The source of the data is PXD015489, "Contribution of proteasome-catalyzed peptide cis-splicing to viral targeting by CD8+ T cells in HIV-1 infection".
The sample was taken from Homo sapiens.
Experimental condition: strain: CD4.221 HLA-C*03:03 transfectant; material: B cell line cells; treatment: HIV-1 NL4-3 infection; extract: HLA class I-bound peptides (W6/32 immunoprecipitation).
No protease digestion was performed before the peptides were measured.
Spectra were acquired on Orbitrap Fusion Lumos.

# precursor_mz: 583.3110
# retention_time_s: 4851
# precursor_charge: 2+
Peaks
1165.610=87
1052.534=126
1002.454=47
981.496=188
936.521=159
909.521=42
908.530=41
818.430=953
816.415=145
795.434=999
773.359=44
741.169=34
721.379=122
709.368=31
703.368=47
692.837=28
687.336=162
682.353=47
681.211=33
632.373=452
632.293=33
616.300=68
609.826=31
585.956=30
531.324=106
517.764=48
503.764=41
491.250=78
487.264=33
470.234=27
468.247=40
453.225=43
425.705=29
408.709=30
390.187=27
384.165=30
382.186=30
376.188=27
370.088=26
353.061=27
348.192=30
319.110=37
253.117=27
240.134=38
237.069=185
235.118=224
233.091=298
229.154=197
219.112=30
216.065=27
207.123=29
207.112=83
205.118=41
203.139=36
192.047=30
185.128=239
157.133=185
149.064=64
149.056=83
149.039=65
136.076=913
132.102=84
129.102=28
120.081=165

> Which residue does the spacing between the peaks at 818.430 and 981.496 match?
The distance between the peaks is 163.066, which fits the residue mass of tyrosine (Y), 163.063.

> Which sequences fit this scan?
1. LAYPHPHFAL (confident, 99%)

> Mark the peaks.
132.102,y1 +L
203.139,y2 +A
487.264,y4 +HF
721.379,y6 +HP
818.430,y7 +P
981.496,y8 +Y
491.250,y8^2
1052.534,y9 +A
185.128,b2 +LA
348.192,b3 +Y
816.415,b7
408.709,b7^2
517.764,b9^2 +FA
157.133,a2
1165.610,p
207.123,internal-PH-CO
219.112,internal-FA
235.118,internal-PH
382.186,internal-PHF
453.225,internal-PHFA
616.300,internal-PHPHF
687.336,internal-PHPHFA
120.081,imm F
136.076,imm Y

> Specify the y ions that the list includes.
y1, y2, y4, y6, y7, y8 and y9.